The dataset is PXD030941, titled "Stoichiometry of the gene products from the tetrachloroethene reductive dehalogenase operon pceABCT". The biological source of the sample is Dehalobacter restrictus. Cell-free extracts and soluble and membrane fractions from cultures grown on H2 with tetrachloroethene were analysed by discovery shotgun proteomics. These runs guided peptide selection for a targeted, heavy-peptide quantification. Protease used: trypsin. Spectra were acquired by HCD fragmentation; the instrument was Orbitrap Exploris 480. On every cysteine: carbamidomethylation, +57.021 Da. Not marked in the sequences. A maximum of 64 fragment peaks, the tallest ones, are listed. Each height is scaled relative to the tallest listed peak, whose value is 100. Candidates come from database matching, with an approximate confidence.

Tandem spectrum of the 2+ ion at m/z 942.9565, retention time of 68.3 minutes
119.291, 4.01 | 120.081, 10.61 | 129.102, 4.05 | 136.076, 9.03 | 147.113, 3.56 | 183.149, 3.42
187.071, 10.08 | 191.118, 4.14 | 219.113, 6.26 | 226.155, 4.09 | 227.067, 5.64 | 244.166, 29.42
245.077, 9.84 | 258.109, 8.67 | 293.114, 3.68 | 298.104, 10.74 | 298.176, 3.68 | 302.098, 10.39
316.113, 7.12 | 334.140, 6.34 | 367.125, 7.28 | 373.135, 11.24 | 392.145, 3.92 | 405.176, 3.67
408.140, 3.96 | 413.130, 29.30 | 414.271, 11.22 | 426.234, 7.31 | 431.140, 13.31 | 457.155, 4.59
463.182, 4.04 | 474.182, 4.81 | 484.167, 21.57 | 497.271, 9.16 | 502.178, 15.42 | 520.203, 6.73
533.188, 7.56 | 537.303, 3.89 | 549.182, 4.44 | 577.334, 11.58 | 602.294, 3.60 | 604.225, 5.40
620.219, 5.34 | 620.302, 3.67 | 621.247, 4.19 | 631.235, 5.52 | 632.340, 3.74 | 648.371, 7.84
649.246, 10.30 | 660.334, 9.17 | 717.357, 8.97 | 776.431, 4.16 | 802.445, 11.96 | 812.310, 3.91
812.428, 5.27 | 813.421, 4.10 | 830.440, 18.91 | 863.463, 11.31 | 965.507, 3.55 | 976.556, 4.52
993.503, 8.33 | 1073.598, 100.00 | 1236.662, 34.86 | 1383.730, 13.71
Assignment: EDADAFYPLSQAYGLPK
Confidence: 0.99
Calculated mass: 1883.8941 Da | Share of listed intensity explained: 78% | Backbone bonds with an ion: 13 of 16 | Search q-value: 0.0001 | Protein: Sugar ABC transporter substrate-binding protein (GQ588_00960, A0A857DFQ7) | Location: 77-93 | Species: Dehalobacter restrictus | Order taken from the database: E1-D2, P8-L9, G14-L15
Peaks accounted for: 147.113 [y1 +K], 244.166 [y2 +P], 414.271 [y4 +GL], 577.334 [y5 +Y], 648.371 [y6 +A], 776.431 [y7 +Q], 863.463 [y8 +S], 1073.598 [y10 +PL], 537.303 [y10++], 1236.662 [y11 +Y], 1383.730 [y12 +F], 245.077 [b2 +ED], 316.113 [b3 +A], 431.140 [b4 +D], 502.178 [b5 +A], 649.246 [b6 +F], 812.310 [b7 +Y], 129.102 [y1-H2O], 226.155 [y2-H2O], 227.067 [b2-H2O], 298.104 [b3-H2O], 413.130 [b4-H2O], 484.167 [b5-H2O], 631.235 [b6-H2O], 474.182 [a5], 621.247 [a6], 187.071 [internal DA], 191.118 [internal AF-CO], 219.113 [internal AF], 258.109 [internal ADA], 298.176 [internal PLS], 302.098 [internal DAD], 334.140 [internal DAF], 373.135 [internal DADA], 405.176 [internal ADAF], 426.234 [internal PLSQ], 497.271 [internal PLSQA], 660.334 [internal PLSQAY], 120.081 [F immonium], 136.076 [Y immonium]